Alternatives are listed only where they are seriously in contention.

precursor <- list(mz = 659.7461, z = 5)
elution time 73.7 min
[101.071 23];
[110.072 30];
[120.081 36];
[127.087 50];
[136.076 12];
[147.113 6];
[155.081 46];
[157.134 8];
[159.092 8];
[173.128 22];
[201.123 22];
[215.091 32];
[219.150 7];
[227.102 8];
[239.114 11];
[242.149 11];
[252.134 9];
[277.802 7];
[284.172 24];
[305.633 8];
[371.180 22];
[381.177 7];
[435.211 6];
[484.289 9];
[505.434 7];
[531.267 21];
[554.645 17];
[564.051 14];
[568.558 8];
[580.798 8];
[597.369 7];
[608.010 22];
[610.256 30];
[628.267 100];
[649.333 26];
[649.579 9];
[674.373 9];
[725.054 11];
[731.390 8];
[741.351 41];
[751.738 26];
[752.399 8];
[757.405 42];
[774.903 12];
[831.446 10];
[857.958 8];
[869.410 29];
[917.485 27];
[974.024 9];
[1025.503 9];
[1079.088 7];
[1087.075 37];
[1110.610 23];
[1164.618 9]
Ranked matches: {"HTSTSNIQVGPPELTAISN(+0.98)HVSSPLELSIHK": "probable, 90%"}
Elemental formula: C143H232N40O49
Mass error: +1.5 ppm
Share of listed intensity explained: 68%
Annotation: 101.07 immonium Q, 110.07 immonium H, 127.09 GP-CO internal, 147.11 y(1), 155.08 GP internal, 173.13 IS-CO internal, 201.12 IS internal, 227.10 PE internal, 239.11 b(2), 242.15 IQ internal, 252.13 GPP internal, 284.17 y(2), 305.63 b(6)-H2O++, 371.18 b(7)++, 381.18 GPPE internal, 435.21 b(8)++, 484.29 y(4), 597.37 y(5), 610.26 b(6)-H2O, 628.27 b(6), 725.05 y(20)+++, 731.39 y(13)++, 741.35 b(7), 757.41 y(21)+++, 774.90 y(14)++, 831.45 y(15)++, 857.96 y(16)-H2O++, 869.41 b(8), 974.02 y(18)++, 1025.50 b(10), 1087.08 y(20)++, 1110.61 y(10)

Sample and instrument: The sample is from Mus musculus. Recorded for this sample: strain: mHippoE-2; material: hippocampal cell line lysate; extract: RNA pulldown, streptavidin-agarose, biotin elution. The peptides result from digestion with trypsin. The experiment used Q Exactive HF as its mass spectrometer.